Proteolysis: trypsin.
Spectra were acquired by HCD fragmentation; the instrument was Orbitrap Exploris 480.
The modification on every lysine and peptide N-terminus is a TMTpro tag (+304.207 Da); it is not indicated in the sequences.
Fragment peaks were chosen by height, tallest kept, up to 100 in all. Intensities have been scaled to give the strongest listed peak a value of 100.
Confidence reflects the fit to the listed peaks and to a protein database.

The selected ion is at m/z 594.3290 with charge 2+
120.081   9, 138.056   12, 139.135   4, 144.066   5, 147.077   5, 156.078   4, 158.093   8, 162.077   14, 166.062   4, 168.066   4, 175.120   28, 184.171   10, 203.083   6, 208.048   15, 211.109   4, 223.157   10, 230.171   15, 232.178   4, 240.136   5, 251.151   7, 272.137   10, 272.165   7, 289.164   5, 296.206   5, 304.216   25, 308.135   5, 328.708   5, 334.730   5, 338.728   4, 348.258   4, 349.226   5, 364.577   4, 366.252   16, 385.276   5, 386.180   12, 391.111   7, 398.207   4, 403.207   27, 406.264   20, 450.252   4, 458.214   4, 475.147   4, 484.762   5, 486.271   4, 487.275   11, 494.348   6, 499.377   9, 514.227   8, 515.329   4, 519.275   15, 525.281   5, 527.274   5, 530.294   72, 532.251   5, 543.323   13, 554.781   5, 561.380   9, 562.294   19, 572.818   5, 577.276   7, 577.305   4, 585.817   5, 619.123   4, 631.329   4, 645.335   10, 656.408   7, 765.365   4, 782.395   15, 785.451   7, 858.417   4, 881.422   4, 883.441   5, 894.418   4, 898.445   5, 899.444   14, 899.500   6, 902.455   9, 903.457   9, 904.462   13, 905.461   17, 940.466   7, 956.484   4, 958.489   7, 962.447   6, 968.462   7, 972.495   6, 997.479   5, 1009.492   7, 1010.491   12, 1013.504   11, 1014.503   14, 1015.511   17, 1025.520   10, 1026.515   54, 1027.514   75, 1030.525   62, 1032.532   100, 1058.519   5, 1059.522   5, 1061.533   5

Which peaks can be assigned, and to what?
175.12 (y_1), 289.16 (y_2), 403.21 (y_3), 532.25 (y_4), 645.34 (y_5), 782.40 (y_6), 406.26 (b_1), 543.32 (b_2), 656.41 (b_3), 785.45 (b_4), 899.50 (b_5), 450.25 (b_5 2+), 158.09 (y_1-NH3), 272.14 (y_2-NH3), 386.18 (y_3-NH3), 765.37 (y_6-NH3), 515.33 (a_2), 585.82 (precursor-NH3 2+)

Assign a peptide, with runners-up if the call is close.
THLENNR
Estimated probability: 99%

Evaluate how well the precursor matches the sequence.
The computed m/z is 594.3262; the error is therefore +4.6 ppm.